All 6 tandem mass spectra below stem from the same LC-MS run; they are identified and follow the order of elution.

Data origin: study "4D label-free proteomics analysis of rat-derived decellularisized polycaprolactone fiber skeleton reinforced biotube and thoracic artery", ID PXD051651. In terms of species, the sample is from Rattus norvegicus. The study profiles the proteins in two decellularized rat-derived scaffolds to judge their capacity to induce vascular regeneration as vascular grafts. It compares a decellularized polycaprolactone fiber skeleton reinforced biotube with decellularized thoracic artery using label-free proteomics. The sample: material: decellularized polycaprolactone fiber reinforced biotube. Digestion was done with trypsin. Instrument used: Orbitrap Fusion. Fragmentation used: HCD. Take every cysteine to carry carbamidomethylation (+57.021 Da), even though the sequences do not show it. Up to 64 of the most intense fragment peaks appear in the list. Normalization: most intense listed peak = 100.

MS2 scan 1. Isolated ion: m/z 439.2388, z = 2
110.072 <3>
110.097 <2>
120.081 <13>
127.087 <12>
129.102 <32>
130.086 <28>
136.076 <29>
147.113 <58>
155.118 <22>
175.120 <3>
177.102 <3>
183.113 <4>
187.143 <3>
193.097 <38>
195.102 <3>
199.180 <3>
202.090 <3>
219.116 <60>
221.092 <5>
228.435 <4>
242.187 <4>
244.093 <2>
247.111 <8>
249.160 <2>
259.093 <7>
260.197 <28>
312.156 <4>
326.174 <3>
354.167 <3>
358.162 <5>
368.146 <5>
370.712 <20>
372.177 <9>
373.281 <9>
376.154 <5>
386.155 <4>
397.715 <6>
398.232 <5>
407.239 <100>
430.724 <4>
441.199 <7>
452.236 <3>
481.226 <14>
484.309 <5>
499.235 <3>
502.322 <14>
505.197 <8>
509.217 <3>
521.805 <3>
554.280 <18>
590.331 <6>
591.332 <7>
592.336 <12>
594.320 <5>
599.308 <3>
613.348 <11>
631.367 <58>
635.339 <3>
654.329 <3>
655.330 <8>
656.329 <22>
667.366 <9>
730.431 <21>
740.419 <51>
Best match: M[Oxidation]VEEILK 0.99
Formula: C38H68N8O13S
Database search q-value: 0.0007
Observed mass: 876.463 Da
Matched peaks: 147.113 y1, 260.197 y2, 373.281 y3, 502.322 y4, 631.367 y5, 730.431 y6, 247.111 b2, 376.154 b3, 505.197 b4, 129.102 y1-18, 130.086 y1-17, 242.187 y2-18, 484.309 y4-18, 183.113 b2-64, 312.156 b3-64, 441.199 b4-64, 554.280 b5-64, 667.366 b6-64, 219.116 a2, 407.239 prec-64^2, 430.724 prec-17^2, 354.167 int. EEI-18, 358.162 int. VEE, 372.177 int. EEI

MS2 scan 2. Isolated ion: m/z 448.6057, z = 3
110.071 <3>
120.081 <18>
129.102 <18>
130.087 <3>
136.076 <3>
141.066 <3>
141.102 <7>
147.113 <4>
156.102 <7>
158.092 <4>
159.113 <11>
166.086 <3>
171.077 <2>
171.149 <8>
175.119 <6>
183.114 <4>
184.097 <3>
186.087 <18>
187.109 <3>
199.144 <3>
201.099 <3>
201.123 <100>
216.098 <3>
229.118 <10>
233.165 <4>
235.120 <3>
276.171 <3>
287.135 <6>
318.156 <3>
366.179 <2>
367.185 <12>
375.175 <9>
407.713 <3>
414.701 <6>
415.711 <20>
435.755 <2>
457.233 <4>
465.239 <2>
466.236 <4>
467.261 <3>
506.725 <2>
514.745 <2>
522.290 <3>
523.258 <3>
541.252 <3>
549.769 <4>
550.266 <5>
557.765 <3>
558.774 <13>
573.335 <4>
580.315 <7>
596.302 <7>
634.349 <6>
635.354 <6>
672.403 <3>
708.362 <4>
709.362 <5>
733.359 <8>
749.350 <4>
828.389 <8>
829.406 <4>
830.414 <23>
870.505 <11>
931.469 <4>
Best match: VVFKPTVVQQAK 0.90
Formula: C63H106N16O16
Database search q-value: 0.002
Observed mass: 1342.795 Da
Matched peaks: 147.113 y1, 573.335 y5, 870.505 y8, 435.755 y8^2, 199.144 b2, 672.403 b6, 129.102 y1-18, 130.087 y1-17, 201.123 y2-17, 171.149 a2, 120.081 imm(F)

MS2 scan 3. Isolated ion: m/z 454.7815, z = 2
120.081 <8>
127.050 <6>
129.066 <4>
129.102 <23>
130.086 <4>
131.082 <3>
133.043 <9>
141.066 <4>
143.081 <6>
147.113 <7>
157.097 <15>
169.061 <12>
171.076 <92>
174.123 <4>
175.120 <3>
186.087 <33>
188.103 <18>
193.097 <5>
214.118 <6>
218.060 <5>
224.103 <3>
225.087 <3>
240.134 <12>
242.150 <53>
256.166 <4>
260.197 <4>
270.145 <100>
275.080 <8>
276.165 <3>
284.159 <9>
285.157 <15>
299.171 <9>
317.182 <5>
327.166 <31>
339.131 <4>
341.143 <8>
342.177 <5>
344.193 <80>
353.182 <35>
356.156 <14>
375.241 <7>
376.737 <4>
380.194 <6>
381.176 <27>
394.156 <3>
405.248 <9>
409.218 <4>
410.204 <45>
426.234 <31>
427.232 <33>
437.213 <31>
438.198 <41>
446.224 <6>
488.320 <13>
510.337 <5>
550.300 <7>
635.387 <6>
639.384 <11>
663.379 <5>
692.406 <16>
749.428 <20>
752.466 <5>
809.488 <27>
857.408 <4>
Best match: VGIEHLLK 0.90
Formula: C42H73N11O11
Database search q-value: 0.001
Observed mass: 907.548 Da
Matched peaks: 147.113 y1, 260.197 y2, 510.337 y4, 639.384 y5, 752.466 y6, 376.737 y6^2, 809.488 y7, 405.248 y7^2, 157.097 b2, 130.086 y1-17, 129.102 a2

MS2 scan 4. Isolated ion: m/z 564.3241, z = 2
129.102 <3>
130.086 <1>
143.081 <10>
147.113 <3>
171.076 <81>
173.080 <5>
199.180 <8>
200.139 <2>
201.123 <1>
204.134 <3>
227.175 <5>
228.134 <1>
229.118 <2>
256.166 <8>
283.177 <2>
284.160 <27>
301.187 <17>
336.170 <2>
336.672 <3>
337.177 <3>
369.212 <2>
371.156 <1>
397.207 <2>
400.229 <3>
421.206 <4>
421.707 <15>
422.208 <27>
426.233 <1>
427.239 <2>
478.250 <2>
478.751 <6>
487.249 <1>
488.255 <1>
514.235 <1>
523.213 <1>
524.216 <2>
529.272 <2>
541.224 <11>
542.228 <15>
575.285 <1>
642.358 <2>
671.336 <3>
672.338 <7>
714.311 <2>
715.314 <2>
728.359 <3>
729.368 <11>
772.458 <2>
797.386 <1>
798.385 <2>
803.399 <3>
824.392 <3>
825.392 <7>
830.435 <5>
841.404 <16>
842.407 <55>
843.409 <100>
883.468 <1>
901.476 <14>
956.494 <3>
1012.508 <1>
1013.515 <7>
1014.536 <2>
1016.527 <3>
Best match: LLATSLEPQR 0.90
Formula: C49H86N14O16
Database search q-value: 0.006
Observed mass: 1126.634 Da
Matched peaks: 400.229 y3, 529.272 y4, 642.358 y5, 830.435 y7, 901.476 y8, 227.175 b2, 883.468 y8-18, 199.180 a2

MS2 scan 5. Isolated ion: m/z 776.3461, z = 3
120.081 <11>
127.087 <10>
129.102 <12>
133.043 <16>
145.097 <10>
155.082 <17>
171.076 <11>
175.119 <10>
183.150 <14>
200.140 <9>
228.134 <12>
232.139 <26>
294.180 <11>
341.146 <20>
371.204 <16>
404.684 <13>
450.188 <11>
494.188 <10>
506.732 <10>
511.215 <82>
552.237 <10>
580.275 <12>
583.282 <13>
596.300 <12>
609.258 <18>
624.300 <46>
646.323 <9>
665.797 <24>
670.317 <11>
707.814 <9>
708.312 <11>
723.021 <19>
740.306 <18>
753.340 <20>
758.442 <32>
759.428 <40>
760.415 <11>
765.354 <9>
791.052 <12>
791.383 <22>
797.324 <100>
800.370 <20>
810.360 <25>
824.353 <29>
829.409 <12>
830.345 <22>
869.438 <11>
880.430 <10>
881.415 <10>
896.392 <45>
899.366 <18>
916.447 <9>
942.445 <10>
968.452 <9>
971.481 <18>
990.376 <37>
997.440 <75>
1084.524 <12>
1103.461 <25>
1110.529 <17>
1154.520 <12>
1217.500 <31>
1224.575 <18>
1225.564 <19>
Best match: DRVPDSCCINITVGCGNDFK 0.99
Formula: C94H151N29O34S3
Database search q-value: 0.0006
Observed mass: 2326.016 Da
Matched peaks: 294.180 y2, 580.275 y5, 740.306 y6, 797.324 y7, 896.392 y8, 997.440 y9, 1110.529 y10, 1224.575 y11, 371.204 b3, 583.282 b5, 670.317 b6, 830.345 b7, 990.376 b8, 1103.461 b9, 552.237 b9^2, 1217.500 b10, 609.258 b10^2, 665.797 b11^2, 129.102 y1-18, 707.814 b12-17^2, 200.140 int. IN-28, 228.134 int. IN, 120.081 imm(F), 133.043 imm(C(cam)), 708.312 b12-17^2 M+1

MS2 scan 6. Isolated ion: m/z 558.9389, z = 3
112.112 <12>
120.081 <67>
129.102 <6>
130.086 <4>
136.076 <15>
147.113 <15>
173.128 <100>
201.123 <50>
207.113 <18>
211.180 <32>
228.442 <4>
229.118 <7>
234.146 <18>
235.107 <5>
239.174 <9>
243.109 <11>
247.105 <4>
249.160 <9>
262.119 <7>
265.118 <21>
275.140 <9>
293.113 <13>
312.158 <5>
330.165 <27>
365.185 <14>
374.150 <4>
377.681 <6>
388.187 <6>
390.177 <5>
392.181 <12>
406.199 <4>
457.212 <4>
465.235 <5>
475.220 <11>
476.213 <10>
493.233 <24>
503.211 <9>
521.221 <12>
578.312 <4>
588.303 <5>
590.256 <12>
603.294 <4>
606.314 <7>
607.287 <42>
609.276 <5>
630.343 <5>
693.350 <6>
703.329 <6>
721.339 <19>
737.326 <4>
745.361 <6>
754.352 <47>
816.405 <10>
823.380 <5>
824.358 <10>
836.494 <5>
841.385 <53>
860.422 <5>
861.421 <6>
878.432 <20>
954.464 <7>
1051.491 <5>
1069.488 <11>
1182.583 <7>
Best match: SLEYLDLSFNQMSK 0.99
Formula: C74H115N17O25S
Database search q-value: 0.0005
Observed mass: 1673.795 Da
Matched peaks: 147.113 y1, 234.146 y2, 365.185 y3, 607.287 y5, 754.352 y6, 377.681 y6^2, 841.385 y7, 954.464 y8, 1069.488 y9, 201.123 b2, 330.165 b3, 493.233 b4, 606.314 b5, 721.339 b6, 129.102 y1-18, 130.086 y1-17, 476.213 y4-17, 590.256 y5-17, 737.326 y6-17, 823.380 y7-18, 824.358 y7-17, 1051.491 y9-18, 312.158 b3-18, 475.220 b4-18, 588.303 b5-18, 703.329 b6-18, 816.405 b7-18, 173.128 a2, 465.235 a4, 207.113 int. SF-28, 229.118 int. LD, 235.107 int. SF, 243.109 int. NQ, 262.119 int. FN, 265.118 int. EY-28, 293.113 int. EY, 374.150 int. NQM, 388.187 int. LEY-18, 390.177 int. FNQ, 392.181 int. YLD, 406.199 int. LEY, 521.221 int. EYLD, 120.081 imm(F), 136.076 imm(Y)